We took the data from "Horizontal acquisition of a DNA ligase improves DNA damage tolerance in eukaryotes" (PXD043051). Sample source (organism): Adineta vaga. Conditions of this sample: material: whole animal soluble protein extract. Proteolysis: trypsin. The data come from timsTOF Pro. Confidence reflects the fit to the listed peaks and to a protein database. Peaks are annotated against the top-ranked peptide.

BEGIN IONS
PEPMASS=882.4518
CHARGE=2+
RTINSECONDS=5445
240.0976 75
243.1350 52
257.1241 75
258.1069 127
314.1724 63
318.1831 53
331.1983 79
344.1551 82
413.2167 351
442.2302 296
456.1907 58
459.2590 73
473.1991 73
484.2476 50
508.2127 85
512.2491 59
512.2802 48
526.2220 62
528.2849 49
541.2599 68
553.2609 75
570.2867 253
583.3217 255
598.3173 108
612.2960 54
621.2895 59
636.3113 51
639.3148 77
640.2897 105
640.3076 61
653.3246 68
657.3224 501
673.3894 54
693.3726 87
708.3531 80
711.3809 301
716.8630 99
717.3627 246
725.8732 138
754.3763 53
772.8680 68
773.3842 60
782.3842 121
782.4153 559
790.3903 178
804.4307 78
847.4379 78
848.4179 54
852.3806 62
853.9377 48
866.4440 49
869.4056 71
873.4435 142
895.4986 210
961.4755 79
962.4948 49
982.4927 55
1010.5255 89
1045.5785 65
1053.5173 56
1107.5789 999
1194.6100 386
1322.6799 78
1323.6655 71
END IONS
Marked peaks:
y3 +HEK: 413.2167
y4 +V: 512.2802
y5 +A: 583.3217
y6 +Q: 711.3809
y7 +A: 782.4153
y8 +I: 895.4986
y9 +D: 1010.5255
y10 +P: 1107.5789
y11 +S: 1194.6100
y12 +Q: 1322.6799
y13²⁺ +Q: 725.8732
y14²⁺ +E: 790.3903
b3 +AIE: 314.1724
b4 +Q: 442.2302
b5 +Q: 570.2867
b6 +S: 657.3224
b7 +P: 754.3763
b8 +D: 869.4056
b9 +I: 982.4927
b10 +A: 1053.5173
y6-H2O: 693.3726
y12-NH3²⁺: 653.3246
y13-H2O²⁺: 716.8630
y13-NH3²⁺: 717.3627
b5-NH3: 553.2609
b6-H2O: 639.3148
b6-NH3: 640.2897
b8-NH3: 852.3806
p-H2O²⁺: 873.4435
int. EQ-H2O: 240.0976
int. IE: 243.1350
int. QQ: 257.1241
int. EQ: 258.1069
int. QQS: 344.1551
int. EQQS: 473.1991
Proposed peptides:
* AIEQQSPDIAQAVHEK 50%
* ALEQQSPDIAQAVHEK 50%
Measured neutral mass: 1762.889 Da